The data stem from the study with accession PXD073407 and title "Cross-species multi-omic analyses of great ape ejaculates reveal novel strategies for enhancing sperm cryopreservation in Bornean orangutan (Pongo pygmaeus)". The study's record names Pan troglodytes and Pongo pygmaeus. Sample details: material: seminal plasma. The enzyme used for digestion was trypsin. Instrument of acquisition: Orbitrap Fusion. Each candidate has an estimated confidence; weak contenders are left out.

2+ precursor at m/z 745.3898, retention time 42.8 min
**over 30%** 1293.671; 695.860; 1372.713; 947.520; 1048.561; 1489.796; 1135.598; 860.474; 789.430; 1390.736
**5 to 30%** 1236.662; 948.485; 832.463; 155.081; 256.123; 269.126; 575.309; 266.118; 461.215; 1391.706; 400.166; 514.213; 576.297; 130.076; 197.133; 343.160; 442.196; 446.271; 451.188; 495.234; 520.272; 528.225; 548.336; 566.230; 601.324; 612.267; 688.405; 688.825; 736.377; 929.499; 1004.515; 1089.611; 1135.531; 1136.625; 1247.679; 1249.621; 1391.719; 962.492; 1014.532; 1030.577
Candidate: VPGTSTSATLT(fo)GLTR
Estimated probability: 85%
Other candidates: VPGTSTSATLTGLT(fo)R (5%)
PTMs: formylation on T11 | Error: -8.9 ppm | Bonds covered: 10 of 14 | Order not shown by the fragments: A8-T9, G12-R15
Identified fragments under the best match:
  155.081 int. PG
  343.160 int. PGTS
  446.271 y4
  575.309 y5
  688.405 y6
  695.860 y14^2
  736.377 p-18^2
  860.474 y8
  929.499 y9-18
  947.520 y9
  1048.561 y10
  1135.598 y11
  1236.662 y12
  1293.671 y13
  1372.713 y14-18
  1390.736 y14
  1489.796 p